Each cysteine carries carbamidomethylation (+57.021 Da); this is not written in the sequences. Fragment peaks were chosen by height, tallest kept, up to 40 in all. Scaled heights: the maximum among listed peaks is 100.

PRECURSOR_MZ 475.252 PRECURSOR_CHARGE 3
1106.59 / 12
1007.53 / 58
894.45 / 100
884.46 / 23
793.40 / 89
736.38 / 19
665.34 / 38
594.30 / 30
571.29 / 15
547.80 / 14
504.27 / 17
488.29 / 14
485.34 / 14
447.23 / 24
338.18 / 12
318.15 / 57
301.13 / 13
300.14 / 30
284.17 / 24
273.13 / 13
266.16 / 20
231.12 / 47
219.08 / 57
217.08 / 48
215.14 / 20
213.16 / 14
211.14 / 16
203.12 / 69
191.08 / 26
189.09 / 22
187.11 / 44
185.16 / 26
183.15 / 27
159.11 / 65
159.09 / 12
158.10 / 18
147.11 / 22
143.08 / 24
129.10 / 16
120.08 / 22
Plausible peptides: {"VSMVLTGAAFYHK": "secure, 99%"}
Modifications: none
Elemental formula: C66H102N16O17S
Calculated monoisotopic mass: 1422.7330 Da
Explained intensity: 80%
Cleavages seen: 11 of 12
Protein's organism: Homo sapiens
Peaks accounted for: 120.08 [F immonium]; 129.10 [y1-18]; 143.08 [internal AA]; 147.11 [y1]; 159.11 [a2]; 185.16 [internal VL-28]; 187.11 [b2]; 191.08 [internal SM-28]; 203.12 [internal MV-28]; 213.16 [internal VL]; 215.14 [internal LT]; 219.08 [internal SM]; 231.12 [internal MV]; 266.16 [y2-18]; 284.17 [y2]; 300.14 [b3-18]; 301.13 [internal YH]; 318.15 [b3]; 447.23 [y3]; 504.27 [y9(2+)]; 594.30 [y4]; 665.34 [y5]; 736.38 [y6]; 793.40 [y7]; 894.45 [y8]; 1007.53 [y9]; 1106.59 [y10]

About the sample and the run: Derived from Homo sapiens. Spectra were acquired by HCD fragmentation.